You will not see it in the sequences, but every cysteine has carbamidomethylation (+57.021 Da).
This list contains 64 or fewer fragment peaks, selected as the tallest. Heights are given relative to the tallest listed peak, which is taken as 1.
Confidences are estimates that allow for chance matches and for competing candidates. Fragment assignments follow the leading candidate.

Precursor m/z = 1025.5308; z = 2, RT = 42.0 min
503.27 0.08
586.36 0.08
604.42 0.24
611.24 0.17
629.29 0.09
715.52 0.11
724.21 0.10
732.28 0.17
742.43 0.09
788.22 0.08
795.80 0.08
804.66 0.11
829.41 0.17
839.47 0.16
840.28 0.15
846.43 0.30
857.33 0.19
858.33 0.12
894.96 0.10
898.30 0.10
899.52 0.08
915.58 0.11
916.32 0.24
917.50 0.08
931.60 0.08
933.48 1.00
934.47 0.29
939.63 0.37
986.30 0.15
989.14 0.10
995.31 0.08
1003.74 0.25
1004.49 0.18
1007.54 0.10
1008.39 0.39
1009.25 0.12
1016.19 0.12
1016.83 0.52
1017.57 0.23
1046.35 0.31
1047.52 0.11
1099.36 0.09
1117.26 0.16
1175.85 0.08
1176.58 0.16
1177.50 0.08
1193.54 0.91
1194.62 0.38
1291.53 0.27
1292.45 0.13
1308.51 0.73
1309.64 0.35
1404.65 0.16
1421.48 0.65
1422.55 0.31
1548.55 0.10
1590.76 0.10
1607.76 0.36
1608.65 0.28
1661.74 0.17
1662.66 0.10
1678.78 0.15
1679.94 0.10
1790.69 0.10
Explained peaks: 933.48 = y8, 1193.54 = y10, 1308.51 = y11, 1421.48 = y12, 1016.83 = precursor-H2O(2+), 1194.62 = y10 M+1, 939.63 = y16(2+), 1607.76 = y13, 1309.64 = y11 M+1, 1422.55 = y12 M+1, 1046.35 = y9, 846.43 = y7, 934.47 = y8 M+1, 1608.65 = y13 M+1, 1291.53 = y11-NH3, 916.32 = y8-NH3, 604.42 = y5, 857.33 = b8, 611.24 = b6-H2O, 732.28 = y6, 1661.74 = b15, 829.41 = a8 or y7-NH3, 839.47 = b8-H2O, 1404.65 = y12-NH3, 1176.58 = y10-NH3 or a11, 986.30 = b9-H2O, 1678.78 = y14, 1292.45 = y11-NH3 M+1, 858.33 = b8 M+1, 804.66 = y13(2+), 1047.52 = y9 M+1, 1590.76 = y13-NH3, 1679.94 = y14 M+1, 1662.66 = b15 M+1, 724.21 = b7-H2O, 1099.36 = b10-H2O, 742.43 = b7, 629.29 = b6, 503.27 = y4, 917.50 = y8-NH3 M+1, 586.36 = y5-H2O
Interpretation: TAAQAWLDFISNKTNQNK
Estimated confidence: 99%
PTMs: none; Chemical formula: C90H140N26O29; Monoisotopic mass: 2049.0280 Da; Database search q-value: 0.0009; Source protein: Maltodextrin-binding protein (mdxE, F9USY7); Species: Lactiplantibacillus plantarum; Order taken from the database: T1-A2, A3-Q4, Q16-K18

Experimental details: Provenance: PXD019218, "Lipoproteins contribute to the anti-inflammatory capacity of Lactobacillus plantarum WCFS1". Organism of origin: Lactiplantibacillus plantarum WCFS1. The protease here was trypsin. MS instrument: LTQ Orbitrap | fragmentation: CID. Expect fragment mass errors of up to 0.5 m/z.